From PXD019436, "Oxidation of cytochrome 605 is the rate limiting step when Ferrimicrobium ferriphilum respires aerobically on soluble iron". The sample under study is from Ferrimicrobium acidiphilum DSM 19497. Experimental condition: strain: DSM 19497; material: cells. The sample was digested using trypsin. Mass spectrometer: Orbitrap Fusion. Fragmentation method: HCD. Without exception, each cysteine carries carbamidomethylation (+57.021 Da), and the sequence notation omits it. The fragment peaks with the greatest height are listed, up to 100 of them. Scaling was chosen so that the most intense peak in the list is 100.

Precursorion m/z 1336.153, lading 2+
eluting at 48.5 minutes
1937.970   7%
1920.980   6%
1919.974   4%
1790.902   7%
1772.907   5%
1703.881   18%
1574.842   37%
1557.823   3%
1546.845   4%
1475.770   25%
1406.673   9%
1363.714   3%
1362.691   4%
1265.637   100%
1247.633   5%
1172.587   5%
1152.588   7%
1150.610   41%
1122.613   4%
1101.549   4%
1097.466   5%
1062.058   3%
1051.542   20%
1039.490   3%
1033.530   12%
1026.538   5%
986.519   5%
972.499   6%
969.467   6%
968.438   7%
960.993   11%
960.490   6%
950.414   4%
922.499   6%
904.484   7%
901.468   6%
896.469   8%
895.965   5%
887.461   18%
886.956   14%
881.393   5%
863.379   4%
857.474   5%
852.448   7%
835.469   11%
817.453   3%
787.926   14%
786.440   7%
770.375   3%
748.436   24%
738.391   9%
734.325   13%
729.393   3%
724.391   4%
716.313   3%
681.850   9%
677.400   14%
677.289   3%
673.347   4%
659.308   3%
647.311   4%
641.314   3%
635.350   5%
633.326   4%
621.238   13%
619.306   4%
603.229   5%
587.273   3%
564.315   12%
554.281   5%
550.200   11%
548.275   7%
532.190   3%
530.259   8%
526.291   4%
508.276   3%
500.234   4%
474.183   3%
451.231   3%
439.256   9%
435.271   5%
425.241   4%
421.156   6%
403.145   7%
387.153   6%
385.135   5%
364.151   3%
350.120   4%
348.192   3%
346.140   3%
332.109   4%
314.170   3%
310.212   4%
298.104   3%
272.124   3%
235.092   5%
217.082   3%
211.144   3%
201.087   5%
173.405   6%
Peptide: ILAHELASSEVDPLVESFLAEADSE (confidence 99%)
PTMs: none; Bond coverage: 20 of 24; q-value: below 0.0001; Protein's organism: Ferrimicrobium acidiphilum; Measured neutral mass: 2670.291 Da; Residues whose order the peaks leave open: I1-H4, S24-E25
Labelled peaks: 201.087 (int. AE), 211.144 (int. PL), 217.082 (y2-H2O), 235.092 (y2), 272.124 (int. AEA), 310.212 (int. PLV), 314.170 (int. ELA), 332.109 (y3-H2O), 346.140 (int. ESF-H2O), 348.192 (int. SFL), 350.120 (y3), 364.151 (int. ESF), 387.153 (int. AEAD), 403.145 (y4-H2O), 421.156 (y4), 425.241 (int. VDPL), 435.271 (b4), 439.256 (int. PLVE), 451.231 (int. LAHE), 526.291 (int. PLVES), 532.190 (y5-H2O), 550.200 (y5), 564.315 (b5), 603.229 (y6-H2O), 621.238 (y6), 633.326 (b12^2), 677.400 (b6), 681.850 (b13^2), 716.313 (y7-H2O), 729.393 (b14-H2O^2), 734.325 (y7), 738.391 (b14^2), 748.436 (b7), 787.926 (b15^2), 817.453 (b8-H2O), 835.469 (b8), 852.448 (b16^2), 863.379 (y8-H2O), 881.393 (y8), 886.956 (b17-H2O^2), 887.461 (b17-H2O^2 iso1), 895.965 (b17^2), 896.469 (b17^2 iso1), 904.484 (b9-H2O), 922.499 (b9), 950.414 (y9-H2O), 960.490 (b18-H2O^2), 960.993 (b18-H2O^2 iso1), 1033.530 (b10-H2O), 1051.542 (b10), 1097.466 (y10), 1122.613 (a11), 1150.610 (b11), 1152.588 (b22-H2O^2), 1247.633 (b12-H2O), 1265.637 (b12), 1362.691 (b13), 1406.673 (y13), 1475.770 (b14), 1546.845 (a15), 1574.842 (b15), 1703.881 (b16), 1772.907 (b17-H2O), 1790.902 (b17), 1919.974 (b18-H2O), 1920.980 (b18-H2O iso1), 1937.970 (b18)